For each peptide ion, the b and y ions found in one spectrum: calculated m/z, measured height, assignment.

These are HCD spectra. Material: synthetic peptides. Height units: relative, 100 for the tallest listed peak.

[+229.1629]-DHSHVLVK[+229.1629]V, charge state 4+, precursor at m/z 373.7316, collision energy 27
#1 403.211|100.0% <b5(2+)>
#2 353.677|89.0% <b4(2+)>
#3 475.344|52.0% <y2>
#4 459.753|45.0% <b6(2+)>
#5 458.947|40.0% <b8(3+)>
#6 118.086|16.0% <y1>
#7 569.288|8.0% <b3>
#8 574.413|8.0% <y3>
#9 706.347|6.0% <b4>
#10 482.256|5.0% <b2>
#11 509.288|5.0% <b7(2+)>
#12 306.838|2.0% <b6(3+)>

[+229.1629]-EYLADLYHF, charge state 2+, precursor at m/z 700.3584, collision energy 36
#1 821.424|100.0% <b5>
#2 934.508|40.0% <b6>
#3 303.145|23.0% <y2>
#4 635.360|14.0% <b3>
#5 1097.572|14.0% <b7>
#6 522.276|11.0% <b2>
#7 706.397|10.0% <b4>
#8 359.213|7.0% <b1>
#9 466.208|2.0% <y3>

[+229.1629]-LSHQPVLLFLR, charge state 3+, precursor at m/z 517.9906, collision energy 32
#1 857.561|100.0% <y7>
#2 348.206|70.0% <b4(2+)>
#3 567.345|65.0% <b3>
#4 661.440|44.0% <y5>
#5 695.404|26.0% <b4>
#6 548.355|19.0% <y4>
#7 430.286|17.0% <b2>
#8 429.284|16.0% <y7(2+)>
#9 760.508|15.0% <y6>
#10 284.176|12.0% <b3(2+)>
#11 435.271|11.0% <y3>
#12 446.266|11.0% <b6(2+)>
#13 396.732|8.0% <b5(2+)>
#14 175.119|7.0% <y1>
#15 343.254|4.0% <b1>
#16 502.808|4.0% <b7(2+)>
#17 288.203|2.0% <y2>
#18 559.350|2.0% <b8(2+)>
#19 985.619|2.0% <y8>

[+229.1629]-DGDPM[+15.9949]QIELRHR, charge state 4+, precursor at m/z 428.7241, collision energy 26
#1 517.246|100.0% <b3>
#2 399.217|79.0% <y9(3+)>
#3 476.278|48.0% <y7(2+)>
#4 291.185|21.0% <y4(2+)>
#5 549.795|21.0% <y8(2+)>
#6 412.248|14.0% <y6(2+)>
#7 175.119|9.0% <y1>
#8 402.219|7.0% <b2>
#9 614.298|7.0% <b4>
#10 355.706|4.0% <y5(2+)>
#11 598.322|4.0% <y9(2+)>
#12 312.178|2.0% <y2>
#13 345.197|2.0% <b1>
#14 761.334|1.0% <b5>

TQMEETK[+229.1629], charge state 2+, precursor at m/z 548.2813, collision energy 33
#1 230.114|100.0% <b2>
#2 866.449|85.0% <y5>
#3 735.409|52.0% <y4>
#4 477.323|45.0% <y2>
#5 606.366|43.0% <y3>
#6 376.276|25.0% <y1>
#7 361.154|10.0% <b3>

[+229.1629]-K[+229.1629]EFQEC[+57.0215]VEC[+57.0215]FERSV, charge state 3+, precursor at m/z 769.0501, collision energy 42
#1 358.739|100.0% <b2(2+)>
#2 640.839|75.0% <b6(2+)>
#3 560.824|69.0% <b5(2+)>
#4 496.302|60.0% <b4(2+)>
#5 361.219|43.0% <y3>
#6 797.361|34.0% <y6>
#7 754.895|33.0% <b8(2+)>
#8 432.273|32.0% <b3(2+)>
#9 926.404|25.0% <y7>
#10 690.373|23.0% <b7(2+)>
#11 294.218|21.0% <b1(2+)>
#12 587.428|20.0% <b1>
#13 716.471|19.0% <b2>
#14 1185.503|18.0% <y9>
#15 1025.472|17.0% <y8>
#16 637.330|16.0% <y5>
#17 205.118|14.0% <y2>
#18 490.262|11.0% <y4>
#19 118.086|7.0% <y1>
#20 863.539|7.0% <b3>
#21 991.598|7.0% <b4>
#22 1314.545|6.0% <y10>
#23 593.255|5.0% <y9(2+)>
#24 834.910|5.0% <b9(2+)>
#25 1120.640|5.0% <b5>
#26 1589.672|4.0% <y12>
#27 1094.532|3.0% <b13(2+)>
#28 972.965|2.0% <b11(2+)>
#29 1280.671|2.0% <b6>
#30 1508.782|2.0% <b8>

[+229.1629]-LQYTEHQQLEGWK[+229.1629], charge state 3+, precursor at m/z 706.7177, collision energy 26
#1 629.325|100.0% <b8(2+)>
#2 565.296|75.0% <b7(2+)>
#3 748.419|74.0% <y4>
#4 619.377|72.0% <y3>
#5 685.867|67.0% <b9(2+)>
#6 750.388|60.0% <b10(2+)>
#7 376.276|54.0% <y1>
#8 861.503|48.0% <y5>
#9 864.466|35.0% <b5>
#10 1001.525|34.0% <b6>
#11 501.266|32.0% <b6(2+)>
#12 562.355|32.0% <y2>
#13 989.562|31.0% <y6>
#14 778.899|23.0% <b11(2+)>
#15 627.843|20.0% <y8(2+)>
#16 1117.620|13.0% <y7>
#17 343.254|11.0% <b1>
#18 735.424|9.0% <b4>
#19 1129.584|8.0% <b7>
#20 471.313|7.0% <b2>
#21 692.365|7.0% <y9(2+)>
#22 559.314|6.0% <y7(2+)>
#23 871.939|6.0% <b12(2+)>

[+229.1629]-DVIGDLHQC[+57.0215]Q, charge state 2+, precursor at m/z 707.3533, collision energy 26
#1 729.398|100.0% <b5>
#2 554.303|80.0% <b8(2+)>
#3 634.319|64.0% <b9(2+)>
#4 842.482|58.0% <b6>
#5 979.541|54.0% <b7>
#6 685.309|38.0% <y5>
#7 490.274|30.0% <b7(2+)>
#8 572.225|20.0% <y4>
#9 307.107|19.0% <y2>
#10 1107.600|19.0% <b8>
#11 435.166|18.0% <y3>
#12 147.076|11.0% <y1>
#13 557.350|9.0% <b3>
#14 345.197|8.0% <b1>
#15 444.266|7.0% <b2>
#16 857.357|7.0% <y7>
#17 970.441|4.0% <y8>
#18 614.371|3.0% <b4>
#19 1069.510|3.0% <y9>

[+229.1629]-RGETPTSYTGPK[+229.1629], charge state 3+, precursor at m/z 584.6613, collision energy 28
#1 611.817|100.0% <b9(2+)>
#2 561.293|98.0% <b8(2+)>
#3 530.350|92.0% <y3>
#4 631.398|67.0% <y4>
#5 640.328|50.0% <b10(2+)>
#6 473.328|48.0% <y2>
#7 479.761|45.0% <b7(2+)>
#8 237.168|37.0% <y2(2+)>
#9 436.245|18.0% <b6(2+)>
#10 265.679|17.0% <y3(2+)>
#11 376.276|17.0% <y1>
#12 316.202|15.0% <y4(2+)>
#13 794.461|14.0% <y5>
#14 286.671|11.0% <b3(2+)>
#15 337.195|9.0% <b4(2+)>
#16 540.300|9.0% <y8(2+)>
#17 881.493|7.0% <y6>
#18 958.516|7.0% <b7>
#19 1121.579|7.0% <b8>
#20 590.824|5.0% <y9(2+)>
#21 397.734|4.0% <y5(2+)>
#22 871.484|4.0% <b6>
#23 572.335|3.0% <b3>
#24 673.383|3.0% <b4>
#25 1079.593|3.0% <y8>
#26 688.854|2.0% <b11(2+)>
#27 1222.627|2.0% <b9>
#28 1279.648|2.0% <b10>

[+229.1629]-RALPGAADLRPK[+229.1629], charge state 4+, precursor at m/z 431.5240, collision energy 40
#1 371.760|100.0% <y4(2+)>
#2 473.328|86.0% <y2>
#3 491.288|65.0% <b8(2+)>
#4 376.276|26.0% <y1>
#5 193.639|24.0% <b1(2+)>
#6 398.256|20.0% <b6(2+)>
#7 528.822|17.0% <y8(2+)>
#8 362.737|15.0% <b5(2+)>
#9 577.348|14.0% <y9(2+)>
#10 237.168|13.0% <y2(2+)>
#11 433.774|12.0% <b7(2+)>
#12 229.158|10.0% <b2(2+)>
#13 724.467|9.0% <b5>
#14 386.271|8.0% <b1>
#15 570.393|8.0% <b3>
#16 795.504|8.0% <b6>
#17 285.700|7.0% <b3(2+)>
#18 981.568|7.0% <b8>
#19 457.308|6.0% <b2>
#20 334.226|5.0% <b4(2+)>
#21 500.311|4.0% <y7(2+)>
#22 547.830|3.0% <b9(2+)>
#23 742.514|2.0% <y4>
#24 866.541|2.0% <b7>
#25 417.589|1.0% <b10(3+)>
#26 464.793|1.0% <y6(2+)>

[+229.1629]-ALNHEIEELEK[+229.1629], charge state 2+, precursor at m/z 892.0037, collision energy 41
#1 301.207|100.0% <b1>
#2 528.334|80.0% <b3>
#3 414.291|52.0% <b2>
#4 376.276|51.0% <y1>
#5 794.436|47.0% <b5>
#6 665.393|37.0% <b4>
#7 505.318|25.0% <y2>
#8 618.402|21.0% <y3>
#9 876.488|15.0% <y5>
#10 747.445|12.0% <y4>
#11 1036.562|12.0% <b7>
#12 989.572|11.0% <y6>
#13 907.520|10.0% <b6>
#14 397.722|9.0% <b5(2+)>
#15 1165.605|9.0% <b8>
#16 1118.614|7.0% <y7>
#17 1255.673|4.0% <y8>
#18 1278.689|3.0% <b9>
#19 454.264|2.0% <b6(2+)>
#20 518.785|2.0% <b7(2+)>
#21 583.306|2.0% <b8(2+)>

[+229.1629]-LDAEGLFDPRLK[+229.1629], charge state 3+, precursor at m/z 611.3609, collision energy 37
#1 371.760|100.0% <y4(2+)>
#2 1090.562|12.0% <b8>
#3 458.281|4.0% <b2>
#4 489.360|3.0% <y2>
#5 658.361|3.0% <b4>
#6 376.276|2.0% <y1>
#7 715.382|2.0% <b5>
#8 828.466|2.0% <b6>
#9 343.254|1.0% <b1>
#10 529.318|1.0% <b3>
#11 742.514|1.0% <y4>

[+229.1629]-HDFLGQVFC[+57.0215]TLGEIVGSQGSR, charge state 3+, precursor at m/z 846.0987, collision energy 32
#1 464.248|100.0% <b6(2+)>
#2 989.501|96.0% <y10>
#3 513.782|74.0% <b7(2+)>
#4 591.284|57.0% <y6>
#5 927.489|53.0% <b6>
#6 690.353|52.0% <y7>
#7 1026.557|44.0% <b7>
#8 803.437|36.0% <y8>
#9 1102.585|26.0% <y11>
#10 1173.625|23.0% <b8>
#11 1203.633|22.0% <y12>
#12 932.480|21.0% <y9>
#13 742.409|20.0% <b4>
#14 799.430|19.0% <b5>
#15 587.316|18.0% <b8(2+)>
#16 629.324|18.0% <b3>
#17 1363.663|18.0% <y13>
#18 1510.732|13.0% <y14>
#19 482.256|12.0% <b2>
#20 534.263|12.0% <y5>
#21 371.708|10.0% <b4(2+)>
#22 315.166|9.0% <b3(2+)>
#23 667.332|8.0% <b9(2+)>
#24 867.430|8.0% <b13(2+)>
#25 175.119|7.0% <y1>
#26 319.172|7.0% <y3>
#27 400.219|6.0% <b5(2+)>
#28 367.229|5.0% <b1>
#29 447.231|5.0% <y4>
#30 717.856|5.0% <b10(2+)>
#31 802.908|5.0% <b12(2+)>
#32 1333.656|4.0% <b9>
#33 262.151|2.0% <y2>
#34 774.398|2.0% <b11(2+)>
#35 1434.704|1.0% <b10>
#36 1609.800|1.0% <y15>